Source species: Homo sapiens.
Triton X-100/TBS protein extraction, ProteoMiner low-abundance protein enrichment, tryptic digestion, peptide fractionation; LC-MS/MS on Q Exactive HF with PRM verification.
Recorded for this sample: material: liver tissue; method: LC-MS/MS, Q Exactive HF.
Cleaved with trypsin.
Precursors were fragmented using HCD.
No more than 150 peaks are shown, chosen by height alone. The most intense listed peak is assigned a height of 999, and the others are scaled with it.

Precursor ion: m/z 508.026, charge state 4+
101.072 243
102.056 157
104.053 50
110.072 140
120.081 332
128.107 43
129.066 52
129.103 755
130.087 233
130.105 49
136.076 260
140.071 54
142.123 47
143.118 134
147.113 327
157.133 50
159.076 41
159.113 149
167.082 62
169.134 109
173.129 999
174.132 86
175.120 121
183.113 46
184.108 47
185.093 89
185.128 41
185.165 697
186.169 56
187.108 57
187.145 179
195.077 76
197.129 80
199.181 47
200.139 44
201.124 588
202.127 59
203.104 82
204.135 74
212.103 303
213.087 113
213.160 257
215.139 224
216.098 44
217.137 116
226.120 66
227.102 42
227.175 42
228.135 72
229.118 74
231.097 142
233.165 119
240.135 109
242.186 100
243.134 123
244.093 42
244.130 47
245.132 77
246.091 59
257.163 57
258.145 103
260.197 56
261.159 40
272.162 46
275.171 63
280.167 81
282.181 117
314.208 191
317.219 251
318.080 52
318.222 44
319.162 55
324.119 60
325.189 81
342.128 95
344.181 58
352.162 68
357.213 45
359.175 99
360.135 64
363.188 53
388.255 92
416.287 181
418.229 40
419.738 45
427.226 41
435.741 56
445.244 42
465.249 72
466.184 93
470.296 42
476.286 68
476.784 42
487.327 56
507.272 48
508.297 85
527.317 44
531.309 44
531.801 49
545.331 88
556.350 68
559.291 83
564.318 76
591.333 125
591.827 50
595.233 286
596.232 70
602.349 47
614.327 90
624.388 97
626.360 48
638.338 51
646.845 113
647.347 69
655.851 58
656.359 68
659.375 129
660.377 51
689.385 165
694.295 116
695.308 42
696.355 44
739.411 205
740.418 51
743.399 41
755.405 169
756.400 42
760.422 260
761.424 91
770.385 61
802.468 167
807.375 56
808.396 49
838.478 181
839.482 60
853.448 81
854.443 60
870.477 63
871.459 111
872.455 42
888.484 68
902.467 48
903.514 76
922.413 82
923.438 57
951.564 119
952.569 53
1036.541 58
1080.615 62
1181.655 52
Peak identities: 101.07 imm Q, 102.06 imm E, 104.05 imm M, 129.10 y1-18, 130.09 y1-17, 130.11 y1-18 isotope, 147.11 y1, 159.11 y3^2+, 173.13 a2, 174.13 a2 isotope, 183.11 b2-18, 201.12 b2, 202.13 b2 isotope, 240.14 int ASV-18, 242.19 y2-18, 258.15 int ASV, 260.20 y2, 272.16 int IAS, 314.21 b3, 317.22 y3, 318.22 y3 isotope, 325.19 int PNI, 359.18 int LMN, 416.29 y4, 435.74 y8-18^2+, 445.24 b4, 527.32 y5-18, 545.33 y5, 559.29 b5, 638.34 b6-18, 659.38 y6, 660.38 y6 isotope, 743.40 y7-17, 760.42 y7, 761.42 y7 isotope, 770.39 b7, 870.48 y8-18, 871.46 y8-17, 888.48 y8
Ranking: {"TVLMNPNIASVQTNEVGLK picked at isotope +1": 0.90}
Molecular formula: C87H150N24O29S
Theoretical neutral mass: 2027.0721 Da
Backbone bonds with an ion: 13 of 18
Taxon: Homo sapiens
Measured neutral mass: 2028.075 Da (M+1 peak)